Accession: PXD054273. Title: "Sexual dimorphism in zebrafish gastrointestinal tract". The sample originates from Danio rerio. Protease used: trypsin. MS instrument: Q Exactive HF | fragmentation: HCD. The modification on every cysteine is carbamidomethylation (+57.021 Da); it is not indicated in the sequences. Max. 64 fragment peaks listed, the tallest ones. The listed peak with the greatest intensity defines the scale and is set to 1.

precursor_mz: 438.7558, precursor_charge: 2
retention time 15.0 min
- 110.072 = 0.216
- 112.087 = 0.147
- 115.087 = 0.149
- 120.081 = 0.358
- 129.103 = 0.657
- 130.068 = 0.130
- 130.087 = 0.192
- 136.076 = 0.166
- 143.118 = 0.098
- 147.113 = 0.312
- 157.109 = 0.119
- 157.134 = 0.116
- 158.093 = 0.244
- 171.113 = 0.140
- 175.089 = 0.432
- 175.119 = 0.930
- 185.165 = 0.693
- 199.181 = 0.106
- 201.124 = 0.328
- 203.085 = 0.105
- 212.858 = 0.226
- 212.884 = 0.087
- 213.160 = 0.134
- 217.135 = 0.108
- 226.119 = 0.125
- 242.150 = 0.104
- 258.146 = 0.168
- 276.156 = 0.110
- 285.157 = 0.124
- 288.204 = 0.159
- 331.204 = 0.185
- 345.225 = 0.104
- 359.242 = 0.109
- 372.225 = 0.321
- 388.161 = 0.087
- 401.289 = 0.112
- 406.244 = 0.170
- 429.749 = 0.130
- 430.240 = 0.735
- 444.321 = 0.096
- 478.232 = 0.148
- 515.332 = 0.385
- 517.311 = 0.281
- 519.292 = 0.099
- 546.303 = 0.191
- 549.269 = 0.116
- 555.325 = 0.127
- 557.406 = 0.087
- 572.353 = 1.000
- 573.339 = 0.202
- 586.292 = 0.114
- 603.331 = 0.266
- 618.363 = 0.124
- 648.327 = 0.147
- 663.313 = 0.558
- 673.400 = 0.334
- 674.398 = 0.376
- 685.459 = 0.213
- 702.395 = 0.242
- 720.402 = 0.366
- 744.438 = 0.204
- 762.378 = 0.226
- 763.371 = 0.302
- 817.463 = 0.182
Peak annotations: 175.119 is y(1), 331.204 is y(3), 573.339 is y(5), 720.402 is y(6), 546.303 is b(4), 603.331 is b(5), 702.395 is b(6), 157.109 is y(1)-H2O, 158.093 is y(1)-NH3, 555.325 is y(5)-H2O, 586.292 is b(5)-NH3, 674.398 is a(6), 429.749 is parent-H2O++, 430.240 is parent-NH3++, 112.087 is R-NH3 immonium, 120.081 is F immonium
Proposed peptide: RFLEGVR - 99%
Modifications: none | Precursor mass error: -0.8 ppm | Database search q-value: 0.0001 | Protein match: 60S acidic ribosomal protein P0 (rplp0, Q6P5K3) | Position in protein: 214-220 | Protein's organism: Danio rerio